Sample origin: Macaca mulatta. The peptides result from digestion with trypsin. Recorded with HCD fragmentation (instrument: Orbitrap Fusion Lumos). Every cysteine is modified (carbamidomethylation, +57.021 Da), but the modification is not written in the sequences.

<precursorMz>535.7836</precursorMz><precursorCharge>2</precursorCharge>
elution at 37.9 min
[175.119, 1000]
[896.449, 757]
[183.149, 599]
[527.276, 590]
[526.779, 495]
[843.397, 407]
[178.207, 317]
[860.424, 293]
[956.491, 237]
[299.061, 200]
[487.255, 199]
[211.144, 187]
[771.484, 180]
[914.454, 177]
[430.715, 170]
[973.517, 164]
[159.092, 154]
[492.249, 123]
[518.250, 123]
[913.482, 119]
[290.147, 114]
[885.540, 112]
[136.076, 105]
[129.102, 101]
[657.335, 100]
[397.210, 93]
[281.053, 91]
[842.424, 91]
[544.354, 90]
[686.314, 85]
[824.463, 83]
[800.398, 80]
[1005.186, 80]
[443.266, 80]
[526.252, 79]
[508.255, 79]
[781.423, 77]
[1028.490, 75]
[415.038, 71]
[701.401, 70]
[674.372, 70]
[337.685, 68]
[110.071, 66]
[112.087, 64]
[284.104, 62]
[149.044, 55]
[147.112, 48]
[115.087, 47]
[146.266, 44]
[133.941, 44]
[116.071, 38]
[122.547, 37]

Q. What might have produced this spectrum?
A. PLGEEVRDR (confident)

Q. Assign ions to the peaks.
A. 175.119 -> y1, 896.449 -> b8, 183.149 -> a2, 527.276 -> precursor-NH3^2+, 526.779 -> precursor-H2O^2+, 843.397 -> y7-NH3, 860.424 -> y7, 956.491 -> y8-NH3, 487.255 -> y8^2+, 211.144 -> b2, 430.715 -> y7^2+, 973.517 -> y8, 290.147 -> y2, 657.335 -> y5-NH3, 397.210 -> b4, 842.424 -> y7-H2O, 526.252 -> b5, 781.423 -> b7, 337.685 -> y5^2+, 112.087 -> Imm-R-NH3

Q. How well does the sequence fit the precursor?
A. We calculate m/z 535.7831, so the error is +1.0 ppm.

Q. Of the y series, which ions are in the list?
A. y1, y2, y5, y7 and y8.

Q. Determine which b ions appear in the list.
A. b2, b4, b5, b7 and b8.

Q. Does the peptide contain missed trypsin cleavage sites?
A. 1, on the C-terminal side of R7.